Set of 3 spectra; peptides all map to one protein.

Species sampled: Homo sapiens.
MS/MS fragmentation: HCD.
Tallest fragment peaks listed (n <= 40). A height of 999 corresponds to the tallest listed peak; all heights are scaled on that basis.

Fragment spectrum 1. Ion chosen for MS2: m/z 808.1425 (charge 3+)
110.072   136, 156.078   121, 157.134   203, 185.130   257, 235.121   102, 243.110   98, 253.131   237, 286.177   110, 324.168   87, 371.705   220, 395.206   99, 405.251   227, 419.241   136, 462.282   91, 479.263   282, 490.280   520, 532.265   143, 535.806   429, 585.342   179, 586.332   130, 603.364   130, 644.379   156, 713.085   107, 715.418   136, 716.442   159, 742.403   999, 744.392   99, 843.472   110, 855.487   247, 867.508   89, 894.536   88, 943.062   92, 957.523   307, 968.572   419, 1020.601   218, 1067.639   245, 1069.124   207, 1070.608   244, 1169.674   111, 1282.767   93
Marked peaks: 156.078: y1 +H, 253.131: y2 +P, 324.168: y3 +A, 395.206: y4 +A, 532.265: y5 +H, 742.403: y7 +PL, 371.705: y7 2+, 855.487: y8 +I, 968.572: y9 +L, 1067.639: y10 +V, 1020.601: y20 2+, 1069.124: y21 2+ +P, 713.085: y21 3+, 185.130: b2 +AL, 286.177: b3 +T, 235.121: y2-H2O, 157.134: a2, 243.110: internal QN, 405.251: internal PPPL, 419.241: internal PLHA, 490.280: internal PLHAA, 110.072: imm(H)
Shortlist: {"ALTPPPLPAAAQNLVLIPLHAAPH": "high, 99%"}

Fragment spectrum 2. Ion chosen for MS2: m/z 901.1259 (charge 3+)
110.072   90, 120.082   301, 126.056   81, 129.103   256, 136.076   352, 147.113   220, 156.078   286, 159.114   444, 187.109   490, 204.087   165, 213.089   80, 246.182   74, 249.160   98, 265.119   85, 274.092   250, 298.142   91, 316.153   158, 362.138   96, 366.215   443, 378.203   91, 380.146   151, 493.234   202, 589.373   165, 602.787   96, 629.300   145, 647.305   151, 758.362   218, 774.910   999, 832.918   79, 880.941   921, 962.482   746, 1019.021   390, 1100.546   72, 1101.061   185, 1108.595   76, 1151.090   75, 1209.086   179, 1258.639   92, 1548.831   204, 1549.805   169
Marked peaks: 147.113: y1 +K, 246.182: y2 +V, 589.373: y5 +PFV, 1548.831: y13, 774.910: y13 2+, 880.941: y15 2+ +PD, 962.482: y16 2+ +Y, 1019.021: y17 2+ +L, 1100.546: y18 2+ +Y, 1151.090: y19 2+ +T, 187.109: b2 +SV, 129.103: y1-H2O, 647.305: b6-H2O, 159.114: a2, 213.089: internal PD, 265.119: internal TY, 298.142: internal VDT-H2O, 316.153: internal VDT, 362.138: internal DTY-H2O, 378.203: internal TYL, 380.146: internal DTY, 493.234: internal DTYL, 120.082: imm(F), 136.076: imm(Y)
Shortlist: {"SVVDTYLYPDPEDVFSREPFVVK": "high, 99%"}

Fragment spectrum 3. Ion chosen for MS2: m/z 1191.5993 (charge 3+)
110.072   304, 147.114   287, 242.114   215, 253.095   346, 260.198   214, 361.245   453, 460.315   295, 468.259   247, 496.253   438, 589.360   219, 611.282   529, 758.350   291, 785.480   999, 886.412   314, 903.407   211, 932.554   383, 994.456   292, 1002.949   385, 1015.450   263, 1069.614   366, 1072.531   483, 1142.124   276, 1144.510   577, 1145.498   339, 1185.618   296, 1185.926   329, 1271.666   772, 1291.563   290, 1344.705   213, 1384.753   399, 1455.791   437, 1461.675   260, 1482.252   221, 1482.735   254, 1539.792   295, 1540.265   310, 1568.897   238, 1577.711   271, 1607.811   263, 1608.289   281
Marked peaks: 147.114: y1 +K, 260.198: y2 +L, 361.245: y3 +T, 460.315: y4 +V, 589.360: y5 +E, 785.480: y7 +PV, 932.554: y8 +F, 1069.614: y9 +H, 1271.666: y11 +SD, 1384.753: y12 +I, 1455.791: y13 +A, 1568.897: y14 +L, 1607.811: y28 2+, 496.253: b5, 611.282: b6 +D, 758.350: b7 +F, 886.412: b8 +Q, 1015.450: b9 +E, 1144.510: b10 +E, 1291.563: b11 +F, 1461.675: b13 +GL, 903.407: b16 2+ +DQT, 1002.949: b18 2+ +QA, 242.114: b3-H2O, 468.259: a5, 1185.926: parent-NH3 3+, 253.095: internal HD, 110.072: imm(H)
Shortlist: {"SATVHDFQEEFGLDQTQALAISDHFPVEVTLK": "high, 99%"}

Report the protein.
Deoxyribonuclease-1-like 2 (DNASE1L2, Q92874).

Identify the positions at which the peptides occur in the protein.
SVVDTYLYPDPEDVFSREPFVVK (111-133), ALTPPPLPAAAQNLVLIPLHAAPH (151-174), SATVHDFQEEFGLDQTQALAISDHFPVEVTLK (265-296).

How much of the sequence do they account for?
The peptides cover 79 of the 299 residues, i.e. 26%.